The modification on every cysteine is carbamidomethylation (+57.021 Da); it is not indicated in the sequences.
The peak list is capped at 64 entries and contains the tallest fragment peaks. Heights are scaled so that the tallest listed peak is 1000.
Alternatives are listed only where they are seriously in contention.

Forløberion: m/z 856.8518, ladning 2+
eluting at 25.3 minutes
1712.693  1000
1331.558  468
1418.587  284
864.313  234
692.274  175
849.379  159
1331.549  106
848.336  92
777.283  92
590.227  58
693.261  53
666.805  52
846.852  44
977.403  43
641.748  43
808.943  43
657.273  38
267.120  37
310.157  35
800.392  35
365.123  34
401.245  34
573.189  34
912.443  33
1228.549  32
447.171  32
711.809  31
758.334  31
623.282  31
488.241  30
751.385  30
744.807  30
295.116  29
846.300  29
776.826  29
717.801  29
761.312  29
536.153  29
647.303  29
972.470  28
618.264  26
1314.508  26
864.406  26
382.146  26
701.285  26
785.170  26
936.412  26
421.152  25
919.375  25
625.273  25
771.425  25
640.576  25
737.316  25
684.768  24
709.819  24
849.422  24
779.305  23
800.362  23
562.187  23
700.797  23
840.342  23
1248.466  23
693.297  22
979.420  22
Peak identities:
ion	m/z
y3 +Y[Phospho]GK	447.17
y4 +D	562.19
y6 +SQ	777.28
y7 +S	864.31
y8 +I	977.40
y11 +PEQ	1331.55
y12 +S	1418.59
b2 +YM	295.12
b3 +S	382.15
b7	849.38
b8 +S	936.41
y7-18	846.30
y11-17	1314.51
y11-18^2	657.27
y12-18^2	700.80
y12-17^2	701.29
b5-18	590.23
b8-17	919.38
a2	267.12
prec-17^2	848.34
prec	1712.69
Call: YMSPEQISSQDY[Phospho]GK
How sure: 0.99
Mods: phosphorylation on Y12
Elemental formula: C70H106N17O29PS
Cleavages seen: 7 of 13
From protein: Interferon-induced, double-stranded RNA-activated protein kinase (EIF2AK2, P19525)
Protein positions: 454-467

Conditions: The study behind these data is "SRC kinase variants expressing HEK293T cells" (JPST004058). Sampled organism(s): Homo sapiens. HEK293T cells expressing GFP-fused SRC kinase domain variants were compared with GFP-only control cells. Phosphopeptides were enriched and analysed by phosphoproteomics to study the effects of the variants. Conditions of this sample: strain: HEK293T; material: cell lysate; extract: TiO2 phosphopeptide enrichment. Enzyme: trypsin.